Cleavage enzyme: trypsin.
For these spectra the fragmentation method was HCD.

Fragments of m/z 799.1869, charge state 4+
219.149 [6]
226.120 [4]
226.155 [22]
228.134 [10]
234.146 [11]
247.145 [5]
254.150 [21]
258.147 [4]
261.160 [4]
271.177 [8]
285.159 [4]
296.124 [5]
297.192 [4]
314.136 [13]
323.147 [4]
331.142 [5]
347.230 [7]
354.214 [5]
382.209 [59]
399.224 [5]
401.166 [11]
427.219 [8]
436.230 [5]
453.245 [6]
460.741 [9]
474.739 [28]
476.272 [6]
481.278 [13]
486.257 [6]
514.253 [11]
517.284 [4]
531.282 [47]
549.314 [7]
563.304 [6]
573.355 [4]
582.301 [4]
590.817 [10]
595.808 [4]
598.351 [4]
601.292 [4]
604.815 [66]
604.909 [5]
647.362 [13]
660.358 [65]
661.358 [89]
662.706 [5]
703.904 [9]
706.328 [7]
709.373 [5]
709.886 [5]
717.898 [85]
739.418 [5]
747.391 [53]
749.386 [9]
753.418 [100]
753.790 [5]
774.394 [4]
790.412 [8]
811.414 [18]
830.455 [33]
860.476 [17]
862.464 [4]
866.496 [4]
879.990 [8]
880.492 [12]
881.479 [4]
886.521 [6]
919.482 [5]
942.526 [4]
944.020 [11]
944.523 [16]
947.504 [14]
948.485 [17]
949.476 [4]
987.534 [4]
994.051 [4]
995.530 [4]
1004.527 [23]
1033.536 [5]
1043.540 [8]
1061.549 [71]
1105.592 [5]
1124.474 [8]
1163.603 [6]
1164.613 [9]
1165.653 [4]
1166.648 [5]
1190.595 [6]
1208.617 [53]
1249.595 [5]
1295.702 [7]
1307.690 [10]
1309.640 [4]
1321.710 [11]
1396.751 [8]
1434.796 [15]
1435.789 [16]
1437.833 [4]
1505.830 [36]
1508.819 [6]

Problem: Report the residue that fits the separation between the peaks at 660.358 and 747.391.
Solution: Taking the difference yields 87.033, in agreement with serine (S), residue mass 87.032.

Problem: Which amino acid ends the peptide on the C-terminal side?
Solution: It is lysine (K).

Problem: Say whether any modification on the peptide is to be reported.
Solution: No, none.

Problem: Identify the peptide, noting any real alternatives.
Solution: HGQLIFDHLFILAPGVQVFGGSLSPSEISK
Match confidence: very high, 99%
Other candidates: none close

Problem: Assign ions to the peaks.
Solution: 234.146: y2; 347.230: y3; 476.272: y4; 563.304: y5; 660.358: y6; 747.391: y7; 860.476: y8; 947.504: y9; 1004.527: y10; 1307.690: y13; 323.147: b3; 436.230: b4; 549.314: b5; 811.414: b7; 474.739: b8²⁺; 1061.549: b9; 531.282: b9²⁺; 1208.617: b10; 604.815: b10²⁺; 1321.710: b11; 661.358: b11²⁺; 1434.796: b12; 717.898: b12²⁺; 1505.830: b13; 753.418: b13²⁺; 830.455: b15²⁺; 879.990: b16²⁺; 944.020: b17²⁺; 662.706: b18³⁺; 987.534: b28³⁺; 1043.540: b9-H2O; 595.808: b10-H2O²⁺; 219.149: int(VF-CO); 226.120: int(APG); 228.134: int(VQ); 247.145: int(VF); 254.150: int(PGV); 258.147: int(GSL); 261.160: int(IF); 296.124: int(PSE-H2O); 314.136: int(PSE); 382.209: int(PGVQ); 401.166: int(SPSE); 427.219: int(PSEI); 481.278: int(PGVQV); 514.253: int(PSEIS); 880.492: b16²⁺ iso1; 944.523: b17²⁺ iso1; 1435.789: b12 iso1

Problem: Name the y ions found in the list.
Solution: y2, y3, y4, y5, y6, y7, y8, y9, y10 and y13.

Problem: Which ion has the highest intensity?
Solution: The m/z 753.418 peak is b13²⁺, meaning the first 13 residues (HGQLIFDHLFILA), charge 2+.

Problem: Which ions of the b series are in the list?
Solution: b3, b4, b5, b7, b8, b9, b10, b11, b12, b13, b15, b16, b17, b18 and b28.

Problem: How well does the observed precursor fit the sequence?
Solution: The mass error is +6.7 ppm, as the calculated m/z is 799.1816.